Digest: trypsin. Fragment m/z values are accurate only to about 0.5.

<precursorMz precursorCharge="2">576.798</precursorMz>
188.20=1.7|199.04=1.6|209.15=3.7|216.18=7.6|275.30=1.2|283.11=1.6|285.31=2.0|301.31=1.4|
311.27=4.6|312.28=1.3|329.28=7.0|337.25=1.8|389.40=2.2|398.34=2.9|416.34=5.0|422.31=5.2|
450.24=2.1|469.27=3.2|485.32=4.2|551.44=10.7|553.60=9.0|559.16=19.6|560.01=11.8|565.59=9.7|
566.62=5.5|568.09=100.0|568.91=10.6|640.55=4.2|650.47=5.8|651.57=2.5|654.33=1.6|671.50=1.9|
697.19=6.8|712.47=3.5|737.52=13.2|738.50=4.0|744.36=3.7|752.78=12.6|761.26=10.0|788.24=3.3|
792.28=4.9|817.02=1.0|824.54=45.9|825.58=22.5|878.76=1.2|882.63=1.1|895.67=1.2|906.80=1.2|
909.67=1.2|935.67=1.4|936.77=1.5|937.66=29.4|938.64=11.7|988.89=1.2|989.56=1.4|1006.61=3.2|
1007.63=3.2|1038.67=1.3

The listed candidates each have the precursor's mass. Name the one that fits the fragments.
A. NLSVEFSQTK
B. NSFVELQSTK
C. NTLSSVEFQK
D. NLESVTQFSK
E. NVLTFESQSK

C fits best.

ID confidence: very high, 99%
Peak annotations:
568.09,parent-H2O++
824.54,y7
937.66,y8
825.58,y7 isotope
737.52,y6
938.64,y8 isotope
551.44,y4
216.18,b2
329.28,b3
650.47,y5
422.31,y3
416.34,b4
311.27,b3-H2O
485.32,b5-H2O
738.50,y6 isotope
469.27,y8++
1006.61,b9
398.34,b4-H2O
651.57,y5 isotope
275.30,y2